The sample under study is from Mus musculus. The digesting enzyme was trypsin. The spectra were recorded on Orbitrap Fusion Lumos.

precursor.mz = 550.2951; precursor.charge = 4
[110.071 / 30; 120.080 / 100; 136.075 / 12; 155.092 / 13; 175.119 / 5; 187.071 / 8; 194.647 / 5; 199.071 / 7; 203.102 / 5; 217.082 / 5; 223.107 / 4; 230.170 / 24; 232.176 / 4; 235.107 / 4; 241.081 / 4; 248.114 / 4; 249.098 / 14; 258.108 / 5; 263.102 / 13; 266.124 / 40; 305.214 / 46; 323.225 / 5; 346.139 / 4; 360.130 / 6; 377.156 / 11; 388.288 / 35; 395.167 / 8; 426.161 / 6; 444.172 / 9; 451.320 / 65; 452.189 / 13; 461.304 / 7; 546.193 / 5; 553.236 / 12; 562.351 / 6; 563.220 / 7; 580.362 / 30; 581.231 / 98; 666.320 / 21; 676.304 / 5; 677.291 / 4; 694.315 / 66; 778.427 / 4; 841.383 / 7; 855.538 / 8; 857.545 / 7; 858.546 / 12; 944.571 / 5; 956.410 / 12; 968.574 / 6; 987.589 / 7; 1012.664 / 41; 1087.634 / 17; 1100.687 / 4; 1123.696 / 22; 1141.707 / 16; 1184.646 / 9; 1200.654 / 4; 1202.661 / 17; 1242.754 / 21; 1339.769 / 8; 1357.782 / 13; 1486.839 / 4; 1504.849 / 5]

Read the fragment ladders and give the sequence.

Precursor record: m/z 550.2951 | charge 4+ | neutral mass 2197.151 Da.

y ladder (C-terminus first), start = water + proton (19.018):
y1 451.320: +432.302 = K(+304.21)
y2 580.362: +129.042 = E
y3 1012.664: +432.302 = K(+304.21)
y4 1141.707: +129.043 = E
y5 1242.754: +101.047 = T
y6 1357.782: +115.028 = D
y7 1504.849: +147.067 = F
Delta mass, final y ion to intact peptide (MH+): 693.31 = a gap (residues unknown)

b series, N-terminal residue first, counted from a proton (1.007):
b2 266.124: +265.117 = maybe H + Q; order not shown
b3 395.167: +129.043 = E
b4 452.189: +57.022 = G
b5 581.231: +129.042 = E
b6 694.315: +113.084 = L/I
b7 841.383: +147.068 = F
b8 956.410: +115.027 = D

Partial sequence: <gap 265.117>EGELFDTEK(+304.21)EK(+304.21). Any L could be I.

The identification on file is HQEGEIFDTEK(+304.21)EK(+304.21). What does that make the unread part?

265.117 Da is HQ, whose residues add up to 265.117.
Calculated mass 2197.151 Da; observed 2197.151 Da.

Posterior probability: 0.99
Peaks accounted for: immonium F 120.080, b5 581.231, b6 694.315, y1 451.320, whole tag 305.214, y3 1012.664, b2 266.124, immonium H 110.071, y2 580.362, y4-H2O 1123.696, a6 666.320, y5 1242.754, y4 1141.707, b2-NH3 249.098, y6 1357.782, b4 452.189, internal FD 263.102, a5 553.236, b8 956.410, b3-H2O 377.156, internal QEGE 444.172, y6-H2O 1339.769, b3 395.167, internal EG 187.071, internal DT-H2O 199.071, b7 841.383, b5-H2O 563.220, y2-H2O 562.351, b6-H2O 676.304, internal DT 217.082, y7 1504.849, internal QE 258.108, internal DTEK(+304.21) 778.427, b2-H2O 248.114, internal FD-CO 235.107, y7-H2O 1486.839, b6-NH3 677.291